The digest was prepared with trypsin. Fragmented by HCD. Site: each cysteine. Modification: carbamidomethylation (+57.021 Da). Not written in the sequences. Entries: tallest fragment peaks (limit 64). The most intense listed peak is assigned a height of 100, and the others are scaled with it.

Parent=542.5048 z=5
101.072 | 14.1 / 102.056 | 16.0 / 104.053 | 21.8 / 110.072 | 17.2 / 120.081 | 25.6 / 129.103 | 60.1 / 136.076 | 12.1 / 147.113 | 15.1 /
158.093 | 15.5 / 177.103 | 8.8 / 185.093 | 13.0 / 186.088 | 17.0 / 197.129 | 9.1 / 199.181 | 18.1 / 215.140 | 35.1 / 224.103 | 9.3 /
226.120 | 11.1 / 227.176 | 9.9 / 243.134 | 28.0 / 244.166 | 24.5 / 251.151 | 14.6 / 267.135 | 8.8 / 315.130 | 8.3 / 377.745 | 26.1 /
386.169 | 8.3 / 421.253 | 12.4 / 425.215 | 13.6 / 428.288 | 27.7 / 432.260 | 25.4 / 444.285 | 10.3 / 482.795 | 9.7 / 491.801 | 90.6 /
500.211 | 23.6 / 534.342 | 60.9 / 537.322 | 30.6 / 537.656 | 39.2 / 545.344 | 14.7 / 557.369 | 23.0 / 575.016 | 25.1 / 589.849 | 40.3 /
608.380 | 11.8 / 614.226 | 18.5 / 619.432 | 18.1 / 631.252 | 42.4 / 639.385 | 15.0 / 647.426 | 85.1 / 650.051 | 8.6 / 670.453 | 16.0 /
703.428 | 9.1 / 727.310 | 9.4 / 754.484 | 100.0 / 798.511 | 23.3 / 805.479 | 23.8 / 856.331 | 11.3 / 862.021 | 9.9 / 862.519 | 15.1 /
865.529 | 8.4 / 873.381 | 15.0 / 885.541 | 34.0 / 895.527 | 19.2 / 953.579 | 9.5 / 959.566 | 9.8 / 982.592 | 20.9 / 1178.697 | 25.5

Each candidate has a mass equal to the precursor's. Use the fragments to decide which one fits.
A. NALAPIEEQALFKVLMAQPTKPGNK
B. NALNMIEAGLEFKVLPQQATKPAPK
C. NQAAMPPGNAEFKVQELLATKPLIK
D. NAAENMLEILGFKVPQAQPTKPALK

NAAENMLEILGFKVPQAQPTKPALK, listed as D. Matched b and y fragment ions: 2 for A, 7 for B, 1 for C and 18 for D.

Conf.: very strong
Ion assignments: 147.113: y(1)+ +K, 428.288: y(4)+ +PAL, 754.484: y(7)+ +PTK, 377.745: y(7)++, 953.579: y(9)+ +AQ, 1178.697: y(11)+ +PQ, 589.849: y(11)++, 639.385: y(12)++ +V, 703.428: y(13)++ +K, 805.479: y(15)++ +GF, 537.322: y(15)+++, 862.021: y(16)++ +L, 575.016: y(16)+++, 186.088: b(2)+ +NA, 386.169: b(4)+ +AE, 500.211: b(5)+ +N, 631.252: b(6)+ +M, 873.381: b(8)+ +LE, 129.103: y(1)-H2O+, 614.226: b(6)-NH3+, 727.310: b(7)-NH3+, 158.093: a(2)+, 315.130: AEN internal, 425.215: PQAQ internal, 432.260: GFKV internal, 608.380: PTKPAL internal, 101.072: Q immonium, 102.056: E immonium, 104.053: M immonium, 120.081: F immonium, 537.656: y(15)+++ iso1, 862.519: y(16)++ iso1